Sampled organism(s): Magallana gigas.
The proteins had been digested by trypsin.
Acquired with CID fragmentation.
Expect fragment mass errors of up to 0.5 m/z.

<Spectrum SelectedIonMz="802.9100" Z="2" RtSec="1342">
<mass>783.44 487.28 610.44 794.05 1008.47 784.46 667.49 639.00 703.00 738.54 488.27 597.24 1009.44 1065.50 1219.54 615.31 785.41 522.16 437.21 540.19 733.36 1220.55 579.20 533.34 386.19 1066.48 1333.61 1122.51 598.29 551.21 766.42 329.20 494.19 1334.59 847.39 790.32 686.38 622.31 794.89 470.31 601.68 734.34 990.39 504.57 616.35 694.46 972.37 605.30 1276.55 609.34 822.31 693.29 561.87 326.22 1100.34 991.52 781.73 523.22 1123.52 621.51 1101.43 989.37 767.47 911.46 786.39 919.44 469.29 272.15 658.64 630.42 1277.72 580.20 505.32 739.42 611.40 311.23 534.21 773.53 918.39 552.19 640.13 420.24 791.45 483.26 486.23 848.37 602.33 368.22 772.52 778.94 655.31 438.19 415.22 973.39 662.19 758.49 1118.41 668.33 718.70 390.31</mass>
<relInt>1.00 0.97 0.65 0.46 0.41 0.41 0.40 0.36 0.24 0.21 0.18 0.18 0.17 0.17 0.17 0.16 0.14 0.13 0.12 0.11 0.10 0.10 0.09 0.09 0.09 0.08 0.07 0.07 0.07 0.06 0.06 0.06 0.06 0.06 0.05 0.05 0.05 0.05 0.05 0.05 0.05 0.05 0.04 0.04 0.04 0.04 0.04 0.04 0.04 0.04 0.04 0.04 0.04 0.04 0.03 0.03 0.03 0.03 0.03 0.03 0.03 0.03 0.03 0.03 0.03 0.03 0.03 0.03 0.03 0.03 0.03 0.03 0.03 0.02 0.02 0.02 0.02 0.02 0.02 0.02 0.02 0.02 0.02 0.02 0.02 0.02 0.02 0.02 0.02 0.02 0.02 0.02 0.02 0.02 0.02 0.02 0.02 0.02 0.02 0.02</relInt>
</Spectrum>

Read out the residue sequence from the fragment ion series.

For precursor m/z 802.9100 and charge 2+: neutral mass 1603.805 Da.

With water plus a proton (19.018) as the starting point, the y ladder from the C-terminus reads:
y? 390.31: +371.29 = an unassigned stretch
y? 487.28: +96.97 = P
y? 615.31: +128.03 = K/Q
y? 686.38: +71.07 = A
y? 783.44: +97.06 = P
y? 911.46: +128.02 = K/Q
y? 1008.47: +97.01 = P
y? 1065.50: +57.03 = G
y? 1122.51: +57.01 = G
y? 1219.54: +97.03 = P
y? 1276.55: +57.01 = G
y? 1333.61: +57.06 = G
From: last y ion; to: whole peptide (MH+); difference: 271.20 = perhaps D + R (order unknown)

b ladder (N-terminus first), start = proton (1.007):
b? 272.15: +271.14 = perhaps D + R (order unknown)
b? 329.20: +57.05 = G
b? 386.19: +56.99 = G
b? 483.26: +97.07 = P
b? 540.19: +56.93 = G
b? 597.24: +57.05 = G
b? 822.31: +225.07 = perhaps K/Q + P (order unknown)
b? 919.44: +97.13 = P
b? 990.39: +70.95 = A
b? 1118.41: +128.02 = K/Q

These steps get as far as {271.14}GGPGGP(K/Q)PA(K/Q)P{371.29}, leaving the gaps open.

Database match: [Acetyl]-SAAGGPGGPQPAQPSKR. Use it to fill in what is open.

- [Acetyl]-SAA: calculated 271.117, observed 271.14
- SKR: calculated 371.228, observed 371.29
Its calculated mass is 1603.807 Da, and the precursor gives 1603.805.

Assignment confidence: confident, 99%
Assignments:
y7 783.44
y4 487.28
y12++ 610.44
precursor-H2O++ 794.05
y9 1008.47
y7 iso1 784.46
y14++ 667.49
y13++ 639.00
y15++ 703.00
y16++ 738.54
y4 iso1 488.27
b8 597.24
y9 iso1 1009.44
y10 1065.50
y12 1219.54
y5 615.31
b7-H2O 522.16
b7 540.19
y12 iso1 1220.55
b8-H2O 579.20
y10++ 533.34
b5 386.19
y10 iso1 1066.48
y14 1333.61
y11 1122.51
y7-NH3 766.42
b4 329.20
y14 iso1 1334.59
y6 686.38
y4-NH3 470.31
b12 990.39
y5 iso1 616.35
b12-H2O 972.37
y13 1276.55
b10 822.31
y11 iso1 1123.52
y7-NH3 iso1 767.47
y8 911.46
b11 919.44
y4-H2O 469.29
b3 272.15
y13 iso1 1277.72
b8-H2O iso1 580.20
b6 483.26
b13 1118.41
y3 390.31